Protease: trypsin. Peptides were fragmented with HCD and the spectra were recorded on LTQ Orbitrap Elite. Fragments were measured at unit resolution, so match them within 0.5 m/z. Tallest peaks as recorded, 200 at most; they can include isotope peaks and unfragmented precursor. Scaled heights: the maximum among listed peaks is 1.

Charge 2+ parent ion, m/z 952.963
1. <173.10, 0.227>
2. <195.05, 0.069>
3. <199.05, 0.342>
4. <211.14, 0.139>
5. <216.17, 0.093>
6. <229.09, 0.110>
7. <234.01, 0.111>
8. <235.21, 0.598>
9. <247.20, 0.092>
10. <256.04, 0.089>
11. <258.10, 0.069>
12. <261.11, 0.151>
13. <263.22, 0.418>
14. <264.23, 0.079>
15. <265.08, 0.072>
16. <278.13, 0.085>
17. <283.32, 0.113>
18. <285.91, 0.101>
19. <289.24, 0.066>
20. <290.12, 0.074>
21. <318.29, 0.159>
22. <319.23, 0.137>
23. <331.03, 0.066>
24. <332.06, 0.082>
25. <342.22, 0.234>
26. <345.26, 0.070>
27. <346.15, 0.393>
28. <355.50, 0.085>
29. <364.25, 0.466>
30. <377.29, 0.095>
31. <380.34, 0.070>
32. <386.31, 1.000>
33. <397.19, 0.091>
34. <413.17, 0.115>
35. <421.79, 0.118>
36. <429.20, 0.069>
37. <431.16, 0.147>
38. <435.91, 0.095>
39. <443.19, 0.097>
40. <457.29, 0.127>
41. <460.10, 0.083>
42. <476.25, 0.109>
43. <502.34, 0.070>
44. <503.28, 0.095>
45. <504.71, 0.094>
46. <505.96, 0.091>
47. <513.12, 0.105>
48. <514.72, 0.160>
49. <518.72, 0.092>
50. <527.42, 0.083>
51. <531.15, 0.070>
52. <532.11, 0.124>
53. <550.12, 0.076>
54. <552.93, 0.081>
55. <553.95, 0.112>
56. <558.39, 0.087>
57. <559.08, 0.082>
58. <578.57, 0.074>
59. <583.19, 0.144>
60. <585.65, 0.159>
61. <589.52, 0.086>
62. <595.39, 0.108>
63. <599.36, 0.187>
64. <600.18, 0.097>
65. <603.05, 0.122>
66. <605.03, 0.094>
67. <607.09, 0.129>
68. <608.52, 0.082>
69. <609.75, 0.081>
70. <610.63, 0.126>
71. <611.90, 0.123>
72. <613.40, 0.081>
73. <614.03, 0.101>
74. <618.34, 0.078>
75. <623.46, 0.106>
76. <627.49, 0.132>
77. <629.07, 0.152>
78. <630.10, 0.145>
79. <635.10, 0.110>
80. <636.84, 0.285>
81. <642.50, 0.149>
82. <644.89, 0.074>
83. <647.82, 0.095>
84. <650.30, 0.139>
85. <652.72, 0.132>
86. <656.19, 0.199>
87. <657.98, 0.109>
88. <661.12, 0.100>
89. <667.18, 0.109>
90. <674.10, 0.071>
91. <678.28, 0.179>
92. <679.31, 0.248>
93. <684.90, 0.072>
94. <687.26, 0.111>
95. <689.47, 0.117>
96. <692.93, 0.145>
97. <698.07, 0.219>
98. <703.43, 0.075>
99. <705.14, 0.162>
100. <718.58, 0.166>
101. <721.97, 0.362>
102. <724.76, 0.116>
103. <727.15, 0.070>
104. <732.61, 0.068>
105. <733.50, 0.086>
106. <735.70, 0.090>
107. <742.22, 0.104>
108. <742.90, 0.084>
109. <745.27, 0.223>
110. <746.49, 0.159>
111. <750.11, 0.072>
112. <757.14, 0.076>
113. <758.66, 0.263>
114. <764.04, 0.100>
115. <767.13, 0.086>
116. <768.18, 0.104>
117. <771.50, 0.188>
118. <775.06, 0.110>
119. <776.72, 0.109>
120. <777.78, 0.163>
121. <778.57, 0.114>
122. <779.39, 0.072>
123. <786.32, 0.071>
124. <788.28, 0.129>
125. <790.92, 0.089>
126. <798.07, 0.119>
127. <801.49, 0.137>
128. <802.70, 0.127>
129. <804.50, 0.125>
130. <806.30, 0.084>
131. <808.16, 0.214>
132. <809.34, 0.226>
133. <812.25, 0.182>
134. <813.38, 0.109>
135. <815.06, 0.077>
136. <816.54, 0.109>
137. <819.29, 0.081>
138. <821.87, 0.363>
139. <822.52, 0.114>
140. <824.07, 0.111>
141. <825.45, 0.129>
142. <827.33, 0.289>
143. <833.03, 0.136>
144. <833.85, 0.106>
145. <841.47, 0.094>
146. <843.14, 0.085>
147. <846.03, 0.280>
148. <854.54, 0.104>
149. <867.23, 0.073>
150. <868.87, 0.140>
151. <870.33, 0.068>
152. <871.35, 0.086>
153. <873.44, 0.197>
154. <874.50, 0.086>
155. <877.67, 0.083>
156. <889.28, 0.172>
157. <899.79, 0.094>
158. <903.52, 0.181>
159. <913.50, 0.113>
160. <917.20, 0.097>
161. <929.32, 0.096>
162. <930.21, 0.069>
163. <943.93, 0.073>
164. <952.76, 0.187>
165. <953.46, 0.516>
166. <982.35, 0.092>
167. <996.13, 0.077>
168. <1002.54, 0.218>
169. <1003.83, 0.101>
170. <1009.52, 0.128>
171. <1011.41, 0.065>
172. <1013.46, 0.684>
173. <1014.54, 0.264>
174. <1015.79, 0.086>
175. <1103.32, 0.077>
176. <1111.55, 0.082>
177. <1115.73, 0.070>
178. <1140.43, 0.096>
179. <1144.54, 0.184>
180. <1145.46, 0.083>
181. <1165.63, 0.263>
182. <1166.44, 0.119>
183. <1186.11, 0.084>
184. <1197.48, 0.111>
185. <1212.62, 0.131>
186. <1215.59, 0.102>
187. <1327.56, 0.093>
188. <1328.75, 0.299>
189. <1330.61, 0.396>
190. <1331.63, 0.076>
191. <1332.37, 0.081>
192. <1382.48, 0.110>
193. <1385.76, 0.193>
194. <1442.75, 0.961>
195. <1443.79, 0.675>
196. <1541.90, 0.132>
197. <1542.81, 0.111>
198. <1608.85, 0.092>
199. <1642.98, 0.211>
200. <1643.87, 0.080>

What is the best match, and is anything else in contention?
VYTVGGYYEDMLKPNR
Match probability: 0.99
Could also be: n/a

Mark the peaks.
y2 +NR 289.24
y3 +P 386.31
y5 +LK 627.49
y7 +DM 873.44
y8 +E 1002.54
y9 +Y 1165.63
y10 +Y 1328.75
y11 +G 1385.76
y12 +G 1442.75
y12(2+) 721.97
y13 +V 1541.90
y14(2+) +T 821.87
b2 +VY 263.22
b3 +T 364.25
b8 903.52
b3-H2O 346.15
b5-H2O 502.34
a2 235.21
parent-H2O(2+) 943.93
y7 M+1 874.50
y9 M+1 1166.44
y12 M+1 1443.79
y13 M+1 1542.81